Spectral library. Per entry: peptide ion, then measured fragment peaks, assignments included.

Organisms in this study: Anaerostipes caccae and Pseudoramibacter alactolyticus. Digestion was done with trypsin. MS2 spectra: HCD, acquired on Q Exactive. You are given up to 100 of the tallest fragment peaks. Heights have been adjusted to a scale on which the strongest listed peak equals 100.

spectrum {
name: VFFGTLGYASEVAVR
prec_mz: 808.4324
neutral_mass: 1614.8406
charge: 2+
- 951.490 100 <y9>
- 120.081 50 <immonium F>
- 1222.640 37 <y12>
- 1064.573 35 <y10>
- 219.149 32 <a2>
- 731.401 26 <y7>
- 247.144 24 <b2>
- 1369.700 22 <y13>
- 601.332 21
- 894.472 20 <y8>
- 660.366 16 <y6>
- 1165.625 15 <y11>
- 175.119 15 <y1>
- 136.075 13 <immonium Y>
- 129.102 13
- 994.453 12
- 306.145 9 <int FGT>
- 836.444 9
- 267.149 8
- 534.274 8 <b5-H2O>
- 1373.738 8
- 1092.569 8
- 444.292 7 <y4>
- 401.222 7
- 288.134 7 <int FGT-H2O>
- 1573.825 7
- 345.227 6 <y3>
- 215.139 6 <int TL>
- 1071.511 6
- 169.133 6
- 1290.591 6
- 228.134 6
- 610.289 5
- 199.180 5
- 169.097 5
- 725.558 5
- 712.371 5
- 413.724 5
- 765.381 5
- 229.118 4 <int EV>
- 201.123 4 <int EV-CO>
- 183.112 4
- 435.206 4
- 195.112 4
- 243.134 4
- 216.097 4
- 295.279 4
- 152.070 3
- 130.086 3
- 197.129 3 <int TL-H2O>
- 228.171 3
- 215.673 3
- 230.079 3
- 120.074 3
- 205.098 3 <int FG>
- 201.090 3
- 139.576 3
- 143.117 3
- 230.114 3
- 114.354 3
- 115.050 2
- 125.204 2
}
Probability correct: 99%

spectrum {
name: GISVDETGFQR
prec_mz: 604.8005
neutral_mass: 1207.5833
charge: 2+
- 852.386 100 <y7>
- 143.118 93 <a2>
- 1038.484 70 <y9>
- 86.097 61 <immonium L/I>
- 159.113 45 <int SV-CO>
- 171.113 45 <b2>
- 737.357 37 <y6>
- 240.134 32 <b3-H2O>
- 608.317 28 <y5>
- 129.102 26
- 84.081 25
- 110.072 25
- 258.145 23 <b3>
- 187.108 23 <int SV>
- 120.081 22 <immonium F>
- 951.451 22 <y8>
- 175.119 22 <y1>
- 251.151 18
- 507.269 17 <y4>
- 173.128 16 <int IS-CO>
- 136.076 13
- 147.113 13
- 561.313 11
- 302.135 11 <int SVD>
- 186.088 10
- 141.066 10 <int TG-H2O>
- 430.229 9
- 159.077 9 <int TG>
- 595.793 9 <precursor-H2O(2+)>
- 101.071 8 <immonium Q>
- 129.066 8
- 245.076 8 <int DE>
- 201.124 7 <int IS>
- 311.209 7
- 310.176 7
- 130.086 7
- 450.244 7 <y3>
- 187.072 7
- 339.204 7 <b4-H2O>
- 183.149 6
- 102.055 6 <immonium E>
- 86.061 5
- 223.155 5
- 84.045 5 <immonium E-H2O>
- 1030.484 5
- 87.056 5
- 185.165 5
- 115.087 5
- 354.180 5
- 157.097 5
- 1038.287 5
- 183.114 4 <int IS-H2O>
- 248.160 4
- 127.086 4
- 379.708 4
- 128.071 4
- 351.036 4
- 217.118 4
- 198.195 4
- 132.687 4
- 152.034 4
- 317.699 4
- 157.134 3
- 85.470 3
- 88.464 3
}
Probability correct: 99%

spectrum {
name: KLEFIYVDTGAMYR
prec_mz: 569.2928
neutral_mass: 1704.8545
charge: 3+
- 813.356 100 <y7>
- 136.076 97 <immonium Y>
- 597.282 89 <y5>
- 698.330 62 <y6>
- 631.385 61 <b5>
- 794.444 50 <b6>
- 795.331 30
- 469.225 27 <y3>
- 129.102 27
- 540.261 26 <y4>
- 120.080 22 <immonium F>
- 175.119 22 <y1>
- 766.449 21 <a6>
- 390.202 17 <int LEF>
- 215.139 14 <int LE-CO>
- 518.299 14 <b4>
- 603.390 14 <a5>
- 321.157 14 <y2-NH3>
- 795.469 13
- 338.183 13 <y2>
- 668.475 13
- 894.409 13 <y8-H2O>
- 912.426 12 <y8>
- 1008.557 12 <b8>
- 295.114 11 <int MY>
- 217.081 11 <int DT>
- 796.350 11
- 895.600 10
- 197.165 10
- 243.134 10 <int LE>
- 1372.946 9
- 147.112 9
- 371.228 9 <b3>
- 189.087 9 <int DT-CO>
- 830.483 9
- 627.388 9
- 1073.316 8
- 893.510 8 <b7>
- 201.124 8
- 235.143 8 <int YV-CO>
- 398.178 8 <y7-H2O(2+)>
- 476.305 8
- 1133.281 7
- 130.086 7
- 187.144 7
- 311.112 7
- 826.435 7
- 605.766 6
- 277.117 6 <int EF>
- 211.144 6
- 373.601 6
- 426.274 6
- 691.372 6
- 199.179 6
- 144.064 6
- 263.138 6 <int YV>
- 378.172 6
- 309.131 6
- 136.066 6
- 330.298 6
- 261.159 6 <int FI>
- 215.102 5 <int VD>
- 250.918 5
- 143.117 5
- 176.613 5
- 129.109 4
- 127.696 3
- 131.165 3
- 125.487 3
- 120.088 3
- 120.086 3
}
Probability correct: 99%

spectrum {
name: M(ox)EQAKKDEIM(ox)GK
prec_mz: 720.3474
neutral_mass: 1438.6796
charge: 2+
- 688.347 100 <precursor-CH4SO(2+)>
- 656.351 37
- 129.102 28 <y1-H2O>
- 204.134 26 <y2>
- 351.168 17 <y3>
- 101.071 15 <immonium Q>
- 405.141 14 <b3>
- 287.171 14 <y3-CH4SO>
- 277.085 12 <b2>
- 679.338 11
- 836.420 10 <y7>
- 1035.548 9 <y9>
- 674.835 9
- 711.346 8 <precursor-H2O(2+)>
- 341.145 7 <b3-CH4SO>
- 147.112 7 <y1>
- 708.316 7 <y6>
- 711.835 7 <precursor-NH3(2+)>
- 971.548 7 <y9-CH4SO>
- 586.790 7
- 1089.517 7 <b9>
- 964.514 7 <y8>
- 772.421 6 <y7-CH4SO>
- 186.124 6 <y2-H2O>
- 582.307 6 <y10(2+)>
- 412.182 6 <b4-CH4SO>
- 847.395 6 <b7>
- 573.793 6 <y10-NH3(2+)>
- 249.090 6 <a2>
- 1025.513 5
- 976.429 5 <b8>
- 389.147 5
- 644.324 5 <y6-CH4SO>
- 476.179 5 <b4>
- 593.292 5 <y5>
- 900.501 5
- 245.136 5
- 335.174 5
- 130.086 4 <y1-NH3>
- 647.336 4
- 464.254 4 <y4>
- 319.144 4
- 185.092 4
- 233.095 4
- 614.346 4
- 554.781 4
- 1172.543 4
- 1099.613 4 <y10-CH4SO>
- 665.823 4
- 783.400 3 <b7-CH4SO>
- 541.304 3
- 322.186 3
- 1163.597 3 <y10>
- 400.254 3 <y4-CH4SO>
- 213.086 3 <b2-CH4SO>
- 687.832 3
- 357.138 3
- 104.053 3 <immonium M>
- 541.798 3
- 531.269 3
- 912.439 3 <b8-CH4SO>
- 624.297 3
- 965.505 3
- 529.296 3 <y5-CH4SO>
- 573.300 3 <y10-H2O(2+)>
- 200.103 3
- 1061.512 3
- 393.228 3
- 960.446 2
- 186.064 2
- 101.107 2 <immonium K>
- 1073.529 2
- 259.075 2 <b2-H2O>
- 258.108 2
- 587.276 2
- 834.411 2
- 460.183 2
- 128.071 2
- 642.832 2
- 1146.569 2 <y10-NH3>
- 686.396 2
- 634.327 2
- 545.258 2 <b9(2+)>
- 656.254 2
- 915.449 2
- 564.783 2
- 796.419 2
- 169.097 2
- 620.316 2
- 578.272 2
- 732.370 2 <b6>
- 646.825 2 <y11(2+)>
- 251.152 2
- 200.139 2
- 685.387 2
- 1404.614 2
- 618.780 2 <b10(2+)>
- 770.389 2
- 604.282 2 <b5>
- 333.156 2 <y3-H2O>
}
Probability correct: 99%

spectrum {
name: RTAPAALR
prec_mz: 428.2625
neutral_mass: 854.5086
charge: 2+
- 86.097 100 <immonium L/I>
- 175.119 80 <y1>
- 70.066 70 <immonium P>
- 84.081 64
- 98.072 48
- 129.103 46
- 419.749 45 <precursor-NH3(2+)>
- 60.056 40
- 72.081 37
- 568.318 37 <b6>
- 699.411 27 <y7>
- 110.072 25
- 101.071 25
- 112.087 21 <immonium R-NH3>
- 143.118 20
- 75.056 17
- 653.408 17
- 497.284 17 <b5>
- 147.113 14
- 158.093 14 <y1-NH3>
- 171.114 13
- 598.370 13 <y6>
- 87.056 13
- 329.190 12 <b3>
- 170.710 11
- 114.066 11
- 865.534 11
- 98.985 11
- 382.556 10
- 214.634 10
- 103.087 10
- 194.487 10
- 63.567 9
- 131.363 9
- 75.804 8
}
Probability correct: 99%